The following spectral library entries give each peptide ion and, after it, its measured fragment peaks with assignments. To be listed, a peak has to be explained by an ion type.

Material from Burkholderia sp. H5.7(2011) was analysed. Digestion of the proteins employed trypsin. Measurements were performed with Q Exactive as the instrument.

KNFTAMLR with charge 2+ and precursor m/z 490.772
84.081:100 immonium K-NH3, 86.097:9 immonium L/I, 101.108:9 a1+, 104.053:4 immonium M, 120.081:16 immonium F, 158.092:4 y1-NH3+
175.119:24 y1+, 226.119:10 b2-NH3+, 243.146:4 b2+, 271.178:3 y2-NH3+, 288.204:2 y2+, 360.698:2 y6-H2O++
373.184:17 b3-NH3+, 419.244:4 y3+, 482.258:10 parent-NH3++, 591.329:24 y5+, 720.391:4 y6-H2O+, 738.398:40 y6+
835.414:8 y7-NH3+, 852.440:60 y7+
Confidence: very high, 99%